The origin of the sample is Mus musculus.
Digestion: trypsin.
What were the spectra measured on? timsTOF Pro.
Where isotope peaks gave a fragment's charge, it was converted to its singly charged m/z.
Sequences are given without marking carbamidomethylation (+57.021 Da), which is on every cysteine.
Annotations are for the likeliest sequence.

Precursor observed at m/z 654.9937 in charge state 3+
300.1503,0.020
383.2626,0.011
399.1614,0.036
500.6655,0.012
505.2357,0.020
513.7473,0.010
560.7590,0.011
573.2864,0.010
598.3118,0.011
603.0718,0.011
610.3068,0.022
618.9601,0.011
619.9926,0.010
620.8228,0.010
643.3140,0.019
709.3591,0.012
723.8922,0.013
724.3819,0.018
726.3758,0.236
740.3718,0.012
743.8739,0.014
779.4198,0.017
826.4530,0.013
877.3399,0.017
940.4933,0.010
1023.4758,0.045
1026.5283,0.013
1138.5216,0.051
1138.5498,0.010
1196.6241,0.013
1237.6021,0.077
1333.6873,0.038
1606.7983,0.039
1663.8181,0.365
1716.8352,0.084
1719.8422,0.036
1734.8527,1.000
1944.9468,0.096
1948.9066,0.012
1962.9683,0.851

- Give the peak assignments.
  b3 = 300.1503, y3 = 399.1614, b11-H2O^2 = 560.7590, b12-H2O^2 = 610.3068, y5-NH3 = 709.3591, y12^2 = 723.8922, y5 = 726.3758, y8 = 1026.5283, b11 = 1138.5216, y10 = 1196.6241, b12 = 1237.6021, y11 = 1333.6873, y13 = 1606.7983, y14 = 1663.8181, y15-H2O = 1716.8352, y15 = 1734.8527, precursor = 1962.9683

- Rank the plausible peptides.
  - DLAGCIHGLSNVK[hydroxyisobutyryl]LNEH, 0.90

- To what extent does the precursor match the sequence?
  The error is -1.9 ppm relative to the theoretical m/z of 654.9949.

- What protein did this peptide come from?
  Isocitrate dehydrogenase [NADP], mitochondrial (Idh2, P54071), residues 414 to 430.